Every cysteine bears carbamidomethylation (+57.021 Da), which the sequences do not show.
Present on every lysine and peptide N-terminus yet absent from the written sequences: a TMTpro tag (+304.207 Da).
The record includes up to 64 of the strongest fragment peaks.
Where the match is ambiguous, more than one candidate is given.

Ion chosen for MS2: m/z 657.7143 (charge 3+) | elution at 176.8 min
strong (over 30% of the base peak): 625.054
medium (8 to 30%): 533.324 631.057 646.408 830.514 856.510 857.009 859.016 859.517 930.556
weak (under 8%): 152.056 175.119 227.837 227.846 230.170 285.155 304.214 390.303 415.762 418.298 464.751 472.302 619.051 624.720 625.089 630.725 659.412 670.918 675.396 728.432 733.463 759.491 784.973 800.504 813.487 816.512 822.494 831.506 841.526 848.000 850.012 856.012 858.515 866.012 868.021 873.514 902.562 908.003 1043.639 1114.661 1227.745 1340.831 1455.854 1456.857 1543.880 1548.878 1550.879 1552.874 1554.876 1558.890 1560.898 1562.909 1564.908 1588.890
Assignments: y1 at 175.119 | internal LGN at 285.155 | y2(2+) at 304.214 | a1 at 390.303 | y5-H3PO4(2+) at 415.762 | b1 at 418.298 | y5(2+) at 464.751 | y6-H3PO4(2+) at 472.302 | b2 at 533.324 | prec-H3PO4(3+) at 625.054 | b3 at 646.408 | y10-H3PO4(2+) at 670.918 | y11-H3PO4(2+) at 728.432 | y4-H3PO4 at 733.463 | b4 at 759.491 | b5 at 816.512 | y5-H3PO4 at 830.514 | a6 at 902.562 | b6 at 930.556 | b7 at 1043.639 | y8-H3PO4 at 1114.661 | y9-H3PO4 at 1227.745 | y10-H3PO4 at 1340.831 | y11-H3PO4 at 1455.854 | y11-H3PO4 M+1 at 1456.857
Peptide matches: {"LDLLGNLPGS[Phospho]KR": "99%"}
Chemical formula: C72[13C]14H150N19[15N]4O26P; Backbone bonds with an ion: 9 of 11; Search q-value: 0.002; Protein: Proliferation marker protein Ki-67 (MKI67, P46013); Observed mass: 1970.121 Da; Residues the ladder does not order: P8-S10

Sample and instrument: The sample was obtained from Homo sapiens. Cleaved with trypsin. The fragments were produced by HCD.